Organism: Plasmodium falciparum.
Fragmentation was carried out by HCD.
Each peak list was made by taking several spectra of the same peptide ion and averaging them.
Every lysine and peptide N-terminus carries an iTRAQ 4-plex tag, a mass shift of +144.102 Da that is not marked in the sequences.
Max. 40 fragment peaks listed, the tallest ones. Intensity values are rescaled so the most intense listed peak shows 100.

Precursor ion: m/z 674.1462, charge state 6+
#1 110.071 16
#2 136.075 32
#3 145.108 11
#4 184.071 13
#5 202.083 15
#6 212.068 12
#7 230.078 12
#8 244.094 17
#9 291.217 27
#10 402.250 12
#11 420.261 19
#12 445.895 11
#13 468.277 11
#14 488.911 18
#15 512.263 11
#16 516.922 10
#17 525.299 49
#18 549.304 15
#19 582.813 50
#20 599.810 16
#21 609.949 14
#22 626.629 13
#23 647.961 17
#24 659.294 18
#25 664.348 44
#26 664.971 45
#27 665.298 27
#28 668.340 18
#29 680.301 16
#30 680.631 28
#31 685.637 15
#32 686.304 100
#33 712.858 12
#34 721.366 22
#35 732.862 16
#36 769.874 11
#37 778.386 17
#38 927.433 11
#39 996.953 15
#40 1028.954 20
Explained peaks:
  291.217 y1 +K
  420.261 y2 +E
  549.304 y3 +E
  468.277 y5 2+ +NK
  525.299 y6 2+ +N
  582.813 y7 2+ +D
  664.348 y8 2+ +Y
  721.366 y9 2+ +N
  778.386 y10 2+ +N
  512.263 b3 +THE
  599.810 b8 2+
  668.340 b9 2+ +H
  445.895 b9 3+
  732.862 b10 2+ +E
  488.911 b10 3+
  609.949 b13 3+ +M[Oxidation]SE
  647.961 b14 3+ +N
  1028.954 b15 2+ +D
  686.304 b15 3+
  402.250 y2-H2O
  712.858 y9-NH3 2+
  769.874 y10-NH3 2+
  927.433 y13-NH3 2+
  184.071 int. NS-H2O
  202.083 int. NS
  230.078 int. ND
  244.094 int. NE
  110.071 immonium H
  136.075 immonium Y
  145.108 tag ion
Possible sequences:
* THEGNNEKHEM[Oxidation]SENDINSNNNYDNNKEEK | near certain
Modified residues: oxidation on M11 | Elemental formula: C152[13C]12H255N49[15N]4O64S | Calculated mass: 4038.8333 Da | Share of listed intensity explained: 77%